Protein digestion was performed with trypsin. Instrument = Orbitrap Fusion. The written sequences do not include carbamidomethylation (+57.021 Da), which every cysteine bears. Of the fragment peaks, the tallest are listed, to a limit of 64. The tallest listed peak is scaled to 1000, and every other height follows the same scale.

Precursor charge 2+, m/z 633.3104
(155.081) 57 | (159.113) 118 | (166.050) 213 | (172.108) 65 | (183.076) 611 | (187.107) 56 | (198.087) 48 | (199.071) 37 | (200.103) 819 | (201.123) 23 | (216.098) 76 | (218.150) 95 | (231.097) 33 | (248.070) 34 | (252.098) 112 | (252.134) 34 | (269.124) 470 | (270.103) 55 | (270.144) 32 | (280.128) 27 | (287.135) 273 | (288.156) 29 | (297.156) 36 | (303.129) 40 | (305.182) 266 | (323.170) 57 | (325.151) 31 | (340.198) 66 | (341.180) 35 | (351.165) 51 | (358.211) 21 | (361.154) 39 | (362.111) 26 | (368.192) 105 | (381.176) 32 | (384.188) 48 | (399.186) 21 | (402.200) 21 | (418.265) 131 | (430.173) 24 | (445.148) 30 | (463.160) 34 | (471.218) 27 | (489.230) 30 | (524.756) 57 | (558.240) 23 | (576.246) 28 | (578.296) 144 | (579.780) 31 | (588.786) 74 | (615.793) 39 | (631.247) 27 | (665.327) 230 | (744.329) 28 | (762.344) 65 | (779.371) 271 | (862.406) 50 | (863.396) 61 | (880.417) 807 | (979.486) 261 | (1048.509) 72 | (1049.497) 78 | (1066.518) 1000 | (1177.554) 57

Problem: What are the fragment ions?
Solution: 218.150: y2, 305.182: y3, 418.265: y4, 578.296: y5, 665.327: y6, 779.371: y7, 880.417: y8, 979.486: y9, 1066.518: y10, 200.103: b2, 287.135: b3, 201.123: y2-17, 288.156: y3-17, 762.344: y7-17, 862.406: y8-18, 863.396: y8-17, 1048.509: y10-18, 1049.497: y10-17, 524.756: y10-18^2, 1177.554: y11-17, 588.786: y11-18^2, 183.076: b2-17, 269.124: b3-18, 368.192: b4-18, 172.108: a2, 159.113: internal SV-28, 187.107: internal SV, 198.087: internal QS-18, 216.098: internal QS, 248.070: internal SC, 303.129: internal TNS, 361.154: internal SCL, 362.111: internal NSC, 402.200: internal SVTN, 463.160: internal TNSC

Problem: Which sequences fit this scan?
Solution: AQSVTNSCLSAK
Est. probability: 99%

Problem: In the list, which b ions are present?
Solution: b2 and b3.